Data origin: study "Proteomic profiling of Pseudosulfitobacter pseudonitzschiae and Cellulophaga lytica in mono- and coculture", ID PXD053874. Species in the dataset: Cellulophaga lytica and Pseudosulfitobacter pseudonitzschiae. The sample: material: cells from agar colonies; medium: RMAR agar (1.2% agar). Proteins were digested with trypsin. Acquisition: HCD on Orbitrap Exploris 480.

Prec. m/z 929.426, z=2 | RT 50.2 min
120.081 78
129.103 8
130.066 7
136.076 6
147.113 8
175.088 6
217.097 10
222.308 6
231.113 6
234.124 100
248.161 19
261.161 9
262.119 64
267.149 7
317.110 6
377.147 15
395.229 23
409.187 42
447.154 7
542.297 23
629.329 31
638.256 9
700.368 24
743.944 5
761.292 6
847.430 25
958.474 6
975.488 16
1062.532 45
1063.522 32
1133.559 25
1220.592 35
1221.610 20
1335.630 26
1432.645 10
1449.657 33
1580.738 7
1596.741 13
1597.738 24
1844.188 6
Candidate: NFFNDSASQFASFFTK (99%)
Modified residues: none
Molecular formula: C87H116N20O26
Theoretical neutral mass: 1856.8370 Da
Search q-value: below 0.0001
Protein: Transcriptional repressor, CopY family (Celly_1611, F0RA91)
Order not fixed by the main ion series: N1-F2
Assigned peaks:
120.081 78 imm. F
129.103 8 y1-18
130.066 7 ?
136.076 6 ?
147.113 8 y1
175.088 6 ?
217.097 10 ?
222.308 6 ?
231.113 6 ?
234.124 100 a2
248.161 19 y2
261.161 9 ?
262.119 64 b2
267.149 7 ?
317.110 6 internal NDS
377.147 15 internal FND
395.229 23 y3
409.187 42 b3
447.154 7 ?
542.297 23 y4
629.329 31 y5
638.256 9 b5
700.368 24 y6
743.944 5 ?
761.292 6 ?
847.430 25 y7
958.474 6 y8-17
975.488 16 y8
1062.532 45 y9
1063.522 32 ?
1133.559 25 y10
1220.592 35 y11
1221.610 20 ?
1335.630 26 y12
1432.645 10 y13-17
1449.657 33 y13
1580.738 7 ?
1596.741 13 y14
1597.738 24 y14 iso1
1844.188 6 ?